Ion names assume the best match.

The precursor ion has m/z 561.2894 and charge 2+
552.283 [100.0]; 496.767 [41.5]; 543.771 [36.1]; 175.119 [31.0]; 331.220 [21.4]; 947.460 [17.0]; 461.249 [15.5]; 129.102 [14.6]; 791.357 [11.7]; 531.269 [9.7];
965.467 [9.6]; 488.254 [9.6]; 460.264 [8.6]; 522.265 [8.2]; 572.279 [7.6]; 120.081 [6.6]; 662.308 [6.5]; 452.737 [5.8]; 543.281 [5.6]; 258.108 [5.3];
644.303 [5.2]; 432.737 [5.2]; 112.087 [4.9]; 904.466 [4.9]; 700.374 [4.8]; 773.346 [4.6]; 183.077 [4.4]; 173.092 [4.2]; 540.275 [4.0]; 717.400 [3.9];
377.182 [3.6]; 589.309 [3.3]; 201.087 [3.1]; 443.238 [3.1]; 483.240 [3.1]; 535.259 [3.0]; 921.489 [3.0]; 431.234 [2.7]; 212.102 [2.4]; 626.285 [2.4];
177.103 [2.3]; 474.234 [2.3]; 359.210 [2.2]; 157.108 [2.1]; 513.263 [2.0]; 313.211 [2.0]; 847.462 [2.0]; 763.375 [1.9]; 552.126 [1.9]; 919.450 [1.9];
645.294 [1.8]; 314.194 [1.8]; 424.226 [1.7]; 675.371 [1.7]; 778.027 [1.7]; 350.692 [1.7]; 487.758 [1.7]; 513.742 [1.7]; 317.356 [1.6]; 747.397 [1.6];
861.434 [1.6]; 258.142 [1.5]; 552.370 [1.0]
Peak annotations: 175.119 (y1 +R) | 331.220 (y2 +R) | 460.264 (y3 +E) | 589.309 (y4 +E) | 717.400 (y5 +K) | 432.737 (y6^2 +F) | 921.489 (y7 +G) | 461.249 (y7^2) | 496.767 (y8^2 +A) | 201.087 (b2 +EA) | 258.108 (b3 +G) | 662.308 (b6 +FKE) | 791.357 (b7 +E) | 947.460 (b8 +R) | 474.234 (b8^2) | 157.108 (y1-H2O) | 313.211 (y2-H2O) | 314.194 (y2-NH3) | 443.238 (y3-NH3) | 572.279 (y4-NH3) | 700.374 (y5-NH3) | 350.692 (y5-NH3^2) | 424.226 (y6-NH3^2) | 904.466 (y7-NH3) | 452.737 (y7-NH3^2) | 487.758 (y8-H2O^2) | 488.254 (y8-NH3^2) | 183.077 (b2-H2O) | 644.303 (b6-H2O) | 645.294 (b6-NH3) | 773.346 (b7-H2O) | 173.092 (a2) | 552.283 (precursor-H2O^2) | 112.087 (immonium R-NH3) | 120.081 (immonium F)
Proposed peptide: EAGFKEERR (prob. 99%)
Explained intensity: 73%; Cleavages seen: 8 of 8; Organism: Akkermansia muciniphila; Stretches of unproven order: none

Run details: The biological material was derived from Akkermansia muciniphila ATCC BAA-835. Experimental condition: strain: MucT (ATCC BAA-835); material: cells; medium: basal medium; treatment: vehicle control; time: 21 h. Proteolytic enzyme: trypsin. The measurements used Orbitrap Exploris 480 as the mass spectrometer and HCD for fragmentation.